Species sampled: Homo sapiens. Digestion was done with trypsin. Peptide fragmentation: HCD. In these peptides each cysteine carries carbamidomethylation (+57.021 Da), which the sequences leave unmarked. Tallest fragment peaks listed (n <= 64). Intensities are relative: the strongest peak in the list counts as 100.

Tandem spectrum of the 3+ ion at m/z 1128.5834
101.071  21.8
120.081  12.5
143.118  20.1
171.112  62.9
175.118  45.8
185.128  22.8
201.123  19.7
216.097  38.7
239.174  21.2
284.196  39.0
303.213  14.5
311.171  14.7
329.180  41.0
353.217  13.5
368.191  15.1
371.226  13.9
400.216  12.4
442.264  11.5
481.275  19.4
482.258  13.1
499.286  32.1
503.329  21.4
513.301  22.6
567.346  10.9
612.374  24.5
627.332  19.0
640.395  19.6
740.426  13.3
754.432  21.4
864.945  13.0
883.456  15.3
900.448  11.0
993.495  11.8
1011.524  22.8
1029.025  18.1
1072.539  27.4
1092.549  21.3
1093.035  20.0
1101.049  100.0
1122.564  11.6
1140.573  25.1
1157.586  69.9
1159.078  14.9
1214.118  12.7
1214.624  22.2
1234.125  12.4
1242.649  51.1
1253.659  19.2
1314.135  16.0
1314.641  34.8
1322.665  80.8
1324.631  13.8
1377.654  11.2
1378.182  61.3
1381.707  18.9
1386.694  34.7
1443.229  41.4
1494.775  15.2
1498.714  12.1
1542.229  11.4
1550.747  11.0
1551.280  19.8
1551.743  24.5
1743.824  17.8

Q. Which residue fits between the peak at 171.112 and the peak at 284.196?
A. Gap 113.084: leucine or isoleucine (L/I), residue mass 113.084.

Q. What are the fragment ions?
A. 175.12: y1 +R | 303.21: y2 +K | 503.33: y4 +SL | 640.40: y5 +H | 754.43: y6 +N | 1011.52: y8 +QE | 1140.57: y9 +E | 1253.66: y10 +L | 627.33: y10(2+) | 1381.71: y11 +Q | 1494.78: y12 +L | 864.95: y14(2+) +SF | 993.50: y16(2+) +EQ | 1029.03: y17(2+) +A | 1072.54: y18(2+) +S | 1101.05: y19(2+) +G | 1157.59: y20(2+) +L | 1214.12: y21(2+) +L | 1242.65: y22(2+) +G | 1322.67: y23(2+) +C | 1386.69: y24(2+) +Q | 1443.23: y25(2+) +L | 1550.75: y27(2+) +SQ | 171.11: b2 +VA | 284.20: b3 +L | 371.23: b4 +S | 499.29: b5 +Q | 612.37: b6 +L | 740.43: b7 +Q | 900.45: b8 +C | 1092.55: y19-NH3(2+) | 1234.13: y22-NH3(2+) | 1314.14: y23-NH3(2+) | 1378.18: y24-NH3(2+) | 353.22: b4-H2O | 481.28: b5-H2O | 482.26: b5-NH3 | 143.12: a2 | 1122.56: precursor-H2O(3+) | 185.13: AL internal | 201.12: LS internal | 216.10: SQ internal | 311.17: LSQ-H2O internal | 329.18: LSQ internal | 400.22: ALSQ internal | 442.26: LSQL internal | 101.07: immonium Q | 120.08: immonium F | 1214.62: y21(2+)+i | 1314.64: y23-NH3(2+)+i

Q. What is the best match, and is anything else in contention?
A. VALSQLQCGLLGSAEQSFLQLEQENHSLKR
How sure: 0.99

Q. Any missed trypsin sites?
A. The number of missed sites is 1: after K29.

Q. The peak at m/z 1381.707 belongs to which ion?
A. The ion y11 gives the peak at m/z 1381.707; it corresponds to the last 11 residues (QLEQENHSLKR), charge 1+.

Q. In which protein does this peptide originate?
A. Coiled-coil domain-containing protein 188 (CCDC188, H7C350), residues 146 to 175.